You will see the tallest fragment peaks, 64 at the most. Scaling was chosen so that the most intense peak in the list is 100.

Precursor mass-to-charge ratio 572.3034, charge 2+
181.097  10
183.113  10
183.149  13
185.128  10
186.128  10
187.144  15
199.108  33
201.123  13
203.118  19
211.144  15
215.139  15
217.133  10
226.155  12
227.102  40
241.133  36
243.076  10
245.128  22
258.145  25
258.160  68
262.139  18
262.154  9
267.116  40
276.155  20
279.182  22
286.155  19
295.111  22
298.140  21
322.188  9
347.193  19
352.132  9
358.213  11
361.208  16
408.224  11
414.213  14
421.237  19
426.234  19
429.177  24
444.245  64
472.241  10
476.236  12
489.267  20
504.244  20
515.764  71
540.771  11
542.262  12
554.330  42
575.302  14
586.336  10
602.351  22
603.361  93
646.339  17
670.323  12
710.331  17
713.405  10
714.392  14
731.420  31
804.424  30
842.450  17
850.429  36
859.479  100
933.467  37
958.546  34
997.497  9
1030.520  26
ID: IPEW(ox)IQVDK
Posterior probability: 90%
PTMs: oxidation on W4
Chemical formula: C53H82N12O16
Monoisotopic mass: 1142.5972 Da
Backbone bonds with an ion: 8 of 8
Protein: Small ribosomal subunit protein uS4 (rpsD, P59129)
Observed mass: 1142.592 Da
Order not shown by the fragments: none
Assigned peaks: 183.149 [a_2]; 211.144 [b_2]; 262.139 [y_2]; 361.208 [y_3]; 429.177 [int PEW(ox)]; 472.241 [y_4-NH3]; 489.267 [y_4]; 515.764 [y_8++]; 542.262 [b_4]; 602.351 [y_5]; 670.323 [int PEW(ox)IQ]; 804.424 [y_6]; 933.467 [y_7]; 997.497 [b_8]; 1030.520 [y_8]

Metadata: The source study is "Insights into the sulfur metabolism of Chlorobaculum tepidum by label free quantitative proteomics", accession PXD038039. The material is from Chlorobaculum tepidum TLS. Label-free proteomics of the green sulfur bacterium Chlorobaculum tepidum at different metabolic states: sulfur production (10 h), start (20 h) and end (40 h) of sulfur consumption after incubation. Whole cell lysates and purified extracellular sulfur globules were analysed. Sample conditions: material: whole cell lysate; time: 40 hours post incubation. Cleavage enzyme: trypsin. Fragmentation: HCD.